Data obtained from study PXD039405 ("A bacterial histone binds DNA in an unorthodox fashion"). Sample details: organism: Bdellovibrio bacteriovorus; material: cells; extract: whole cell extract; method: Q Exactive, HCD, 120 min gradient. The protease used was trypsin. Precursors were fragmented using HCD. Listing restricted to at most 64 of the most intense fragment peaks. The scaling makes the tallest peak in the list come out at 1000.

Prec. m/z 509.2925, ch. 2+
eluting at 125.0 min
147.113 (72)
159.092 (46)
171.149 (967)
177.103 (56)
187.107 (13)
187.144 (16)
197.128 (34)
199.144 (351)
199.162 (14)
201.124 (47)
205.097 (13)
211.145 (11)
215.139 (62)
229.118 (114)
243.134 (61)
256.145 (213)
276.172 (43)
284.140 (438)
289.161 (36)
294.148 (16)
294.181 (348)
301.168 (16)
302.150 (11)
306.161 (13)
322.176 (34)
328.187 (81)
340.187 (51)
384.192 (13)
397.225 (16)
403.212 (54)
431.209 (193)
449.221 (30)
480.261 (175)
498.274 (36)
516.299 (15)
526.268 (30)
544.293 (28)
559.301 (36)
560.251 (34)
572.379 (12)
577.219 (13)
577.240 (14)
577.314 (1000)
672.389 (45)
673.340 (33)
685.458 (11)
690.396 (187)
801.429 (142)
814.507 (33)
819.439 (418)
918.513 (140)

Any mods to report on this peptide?
No modifications to list.

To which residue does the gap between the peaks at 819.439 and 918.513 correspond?
Peak-to-peak difference 99.074; matches valine (V), residue mass 99.068.

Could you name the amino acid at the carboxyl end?
Lysine, K.

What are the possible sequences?
VVELPWFK
Confidence: high, 99%

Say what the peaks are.
y1 147.113
y2 294.181
y3 480.261
y4 577.314
y4²⁺ 289.161
y5 690.396
y6 819.439
y7 918.513
b2 199.144
b3 328.187
y2-H2O 276.172
y4-H2O 559.301
y6-H2O 801.429
a2 171.149
VE-CO internal 201.124
LP internal 211.145
EL-CO internal 215.139
VE internal 229.118
EL internal 243.134
PW-CO internal 256.145
PW internal 284.140
ELP-H2O internal 322.176
ELP internal 340.187
LPW internal 397.225
PWF internal 431.209
ELPW internal 526.268
LPWF internal 544.293
immonium W 159.092

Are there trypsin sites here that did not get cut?
None present.

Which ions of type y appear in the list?
y1, y2, y3, y4, y5, y6 and y7.